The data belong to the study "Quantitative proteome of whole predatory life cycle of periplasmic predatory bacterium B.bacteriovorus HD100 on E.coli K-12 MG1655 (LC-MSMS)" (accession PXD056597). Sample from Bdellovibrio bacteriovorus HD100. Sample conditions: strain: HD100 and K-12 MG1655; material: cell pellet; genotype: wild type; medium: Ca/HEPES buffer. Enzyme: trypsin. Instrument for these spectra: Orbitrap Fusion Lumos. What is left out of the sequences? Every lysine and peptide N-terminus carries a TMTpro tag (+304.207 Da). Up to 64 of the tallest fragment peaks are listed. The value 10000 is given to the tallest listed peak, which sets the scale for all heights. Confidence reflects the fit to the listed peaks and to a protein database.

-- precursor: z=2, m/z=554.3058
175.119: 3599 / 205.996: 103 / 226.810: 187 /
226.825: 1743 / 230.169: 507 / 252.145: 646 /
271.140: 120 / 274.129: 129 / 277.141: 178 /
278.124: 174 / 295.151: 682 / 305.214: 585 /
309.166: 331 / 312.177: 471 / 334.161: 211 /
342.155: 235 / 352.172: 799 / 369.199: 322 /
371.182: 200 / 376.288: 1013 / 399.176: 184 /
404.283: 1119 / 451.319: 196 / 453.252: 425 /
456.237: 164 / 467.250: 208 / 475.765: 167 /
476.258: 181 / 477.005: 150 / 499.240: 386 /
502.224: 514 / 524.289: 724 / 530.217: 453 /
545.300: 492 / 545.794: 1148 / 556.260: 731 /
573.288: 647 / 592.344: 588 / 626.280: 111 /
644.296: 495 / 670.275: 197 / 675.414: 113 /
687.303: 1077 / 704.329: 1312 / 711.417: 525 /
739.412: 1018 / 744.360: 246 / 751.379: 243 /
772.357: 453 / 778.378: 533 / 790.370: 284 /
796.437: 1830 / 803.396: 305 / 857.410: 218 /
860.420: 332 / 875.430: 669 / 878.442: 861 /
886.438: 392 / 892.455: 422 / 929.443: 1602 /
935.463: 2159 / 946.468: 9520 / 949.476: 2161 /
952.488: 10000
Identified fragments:
- 175.119: y1
- 312.177: y2
- 369.199: y3
- 573.288: y5
- 704.329: y6
- 404.283: b1
- 592.344: b3
- 739.412: b4
- 796.437: b5
- 467.250: b6(2+)
- 295.151: y2-NH3
- 352.172: y3-NH3
- 499.240: y4-NH3
- 556.260: y5-NH3
- 687.303: y6-NH3
- 376.288: a1
- 711.417: a4
- 545.300: precursor-H2O(2+)
- 545.794: precursor-NH3(2+)
- 342.155: internal-FGH
- 399.176: internal-GFGH
- 305.214: whole tag
ID: VMGFGHR [almost certain]
Modified residues: only the fixed ones; Calculated mass: 1106.5980 Da; Precursor error: -0.8 ppm; Share of listed intensity explained: 33%; Cleavages seen: 6 of 6; Species: Bdellovibrio bacteriovorus